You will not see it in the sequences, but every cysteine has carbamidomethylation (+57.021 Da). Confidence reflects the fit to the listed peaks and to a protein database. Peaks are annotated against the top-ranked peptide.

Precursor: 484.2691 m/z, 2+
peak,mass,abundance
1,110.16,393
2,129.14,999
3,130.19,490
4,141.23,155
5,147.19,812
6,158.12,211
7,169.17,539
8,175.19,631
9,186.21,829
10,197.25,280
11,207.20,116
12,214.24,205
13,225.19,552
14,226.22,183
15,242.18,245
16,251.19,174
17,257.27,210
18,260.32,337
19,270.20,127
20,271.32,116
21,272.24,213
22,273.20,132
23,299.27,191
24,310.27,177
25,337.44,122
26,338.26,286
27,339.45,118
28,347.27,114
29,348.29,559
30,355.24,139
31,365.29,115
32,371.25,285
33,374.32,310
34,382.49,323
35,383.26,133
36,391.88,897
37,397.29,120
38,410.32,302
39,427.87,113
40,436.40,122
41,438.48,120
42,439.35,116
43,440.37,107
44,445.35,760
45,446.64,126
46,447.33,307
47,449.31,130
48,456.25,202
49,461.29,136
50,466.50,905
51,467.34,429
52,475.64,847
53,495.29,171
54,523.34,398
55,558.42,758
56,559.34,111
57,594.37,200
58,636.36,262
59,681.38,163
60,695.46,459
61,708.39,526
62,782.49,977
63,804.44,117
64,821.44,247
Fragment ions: 147.19 y1, 260.32 y2, 374.32 y3, 445.35 y4, 558.42 y5, 695.46 y6, 348.29 y6^2+, 782.49 y7, 391.88 y7^2+, 186.21 b2, 273.20 b3, 410.32 b4, 523.34 b5, 594.37 b6, 708.39 b7, 821.44 b8, 129.14 y1-H2O, 242.18 y2-H2O, 169.17 b2-NH3, 804.44 b8-NH3, 158.12 a2, 475.64 prec-H2O^2+, 110.16 immonium H, 559.34 y5 13C
Likeliest peptide: GQSHLANLK [0.99]
Modifications: none
Matched intensity: 57%
Cleavages seen: 7 of 8
Residues whose order the peaks leave open: G1-Q2

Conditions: The sample: organism: Salmonella enterica serovar Typhimurium; material: cells; medium: M9CA medium with glucose. Digestion protease: trypsin. Spectrometer: Orbitrap Fusion Lumos. Fragment tolerance: 0.5 m/z.